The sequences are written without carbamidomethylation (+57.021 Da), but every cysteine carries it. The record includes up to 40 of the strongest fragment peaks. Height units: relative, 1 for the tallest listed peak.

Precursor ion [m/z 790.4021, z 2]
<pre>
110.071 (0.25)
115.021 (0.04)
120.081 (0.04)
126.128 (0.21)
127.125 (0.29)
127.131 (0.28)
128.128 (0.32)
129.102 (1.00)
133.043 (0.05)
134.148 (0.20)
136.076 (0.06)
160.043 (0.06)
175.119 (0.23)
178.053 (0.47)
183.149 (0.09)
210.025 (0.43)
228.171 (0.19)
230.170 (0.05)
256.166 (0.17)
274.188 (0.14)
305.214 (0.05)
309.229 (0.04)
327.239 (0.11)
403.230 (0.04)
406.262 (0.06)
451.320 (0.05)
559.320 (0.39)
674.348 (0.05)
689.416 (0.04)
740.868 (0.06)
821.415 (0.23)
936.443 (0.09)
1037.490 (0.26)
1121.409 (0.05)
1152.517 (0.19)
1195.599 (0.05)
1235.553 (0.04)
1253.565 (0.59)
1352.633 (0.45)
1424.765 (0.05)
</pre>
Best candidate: VKVTDTDFDGVEVR
Certainty: 0.99
Modified residues: none; Theoretical neutral mass: 1578.7890 Da; Precursor error: +0.4 ppm; Bond coverage: 12 of 13; Neutral mass: 1578.790 Da
Peak labels:
mz,ion
120.08,imm(F)
175.12,y_1
228.17,b_2
274.19,y_2
309.23,b_3-H2O
327.24,b_3
403.23,y_3
559.32,y_5
674.35,y_6
740.87,y_13^2
821.42,y_7
936.44,y_8
1037.49,y_9
1152.52,y_10
1235.55,y_11-H2O
1253.57,y_11
1352.63,y_12

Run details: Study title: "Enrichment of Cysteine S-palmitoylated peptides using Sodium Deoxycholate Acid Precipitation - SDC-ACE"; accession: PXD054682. Organisms in this study: Acyrthosiphon pisum and Mus musculus. Experimental condition: material: tissue membrane protein fraction (pooled TMT mix of six tissues); tmt channels: kidney, heart, brain, liver, brown adipose tissue, white adipose tissue (2 replicates each), tissue mixture; extract: SDC-ACE enriched de-palmitoylated peptides; method: TMTpro labelling, high pH RP fractionation, Orbitrap Exploris 480, HCD; fraction: high pH fraction 03. Protease used: trypsin. Spectra were acquired by HCD fragmentation.